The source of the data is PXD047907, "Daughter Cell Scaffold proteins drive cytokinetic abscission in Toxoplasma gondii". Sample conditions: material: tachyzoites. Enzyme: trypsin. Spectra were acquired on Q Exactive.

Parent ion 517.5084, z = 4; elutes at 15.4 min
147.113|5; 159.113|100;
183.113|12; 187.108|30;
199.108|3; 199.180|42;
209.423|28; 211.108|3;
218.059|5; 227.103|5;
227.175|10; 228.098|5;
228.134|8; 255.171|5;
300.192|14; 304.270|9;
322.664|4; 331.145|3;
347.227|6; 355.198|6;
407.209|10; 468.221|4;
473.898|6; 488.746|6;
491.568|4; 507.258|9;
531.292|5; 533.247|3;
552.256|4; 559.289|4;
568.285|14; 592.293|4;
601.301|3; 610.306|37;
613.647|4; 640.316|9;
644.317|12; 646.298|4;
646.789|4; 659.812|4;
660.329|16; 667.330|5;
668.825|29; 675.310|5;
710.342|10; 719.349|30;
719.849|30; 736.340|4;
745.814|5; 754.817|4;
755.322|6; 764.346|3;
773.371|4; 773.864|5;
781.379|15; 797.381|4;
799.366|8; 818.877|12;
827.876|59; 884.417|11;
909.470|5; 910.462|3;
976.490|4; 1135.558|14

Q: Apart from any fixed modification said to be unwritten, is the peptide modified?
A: Yes, specifically carbamidomethylation on C6 and carbamidomethylation on C16.

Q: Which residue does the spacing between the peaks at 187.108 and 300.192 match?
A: A residue mass of 113.084, that of leucine or isoleucine (L/I), matches the observed gap of 113.084.

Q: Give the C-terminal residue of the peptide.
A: It is lysine (K).

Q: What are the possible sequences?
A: SVIIGC[Carbamidomethyl]TGGSPEKHHC[Carbamidomethyl]TVK (0.99)

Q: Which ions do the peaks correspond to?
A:
y1 147.113
a2 159.113
b2 187.108
internal PE-CO 199.108
internal II-CO 199.180
internal GC[Carbamidomethyl] 218.059
internal PE 227.103
internal II 227.175
b3 300.192
y5 2+ 322.664
internal IGC[Carbamidomethyl] 331.145
y3 347.227
internal PEK 355.198
y4 507.258
y14 3+ 533.247
y15 3+ 552.256
y9-H2O 2+ 559.289
y9 2+ 568.285
y11 2+ 640.316
y5 644.317
y12-H2O 2+ 659.812
y12 2+ 668.825
y13-H2O 2+ 710.342
y13 2+ 719.349
y13 2+ iso1 719.849
y6-NH3 764.346
y6 781.379
y14 2+ 799.366
y15-H2O 2+ 818.877
y15 2+ 827.876
y16 2+ 884.417
y7 909.470
y9 1135.558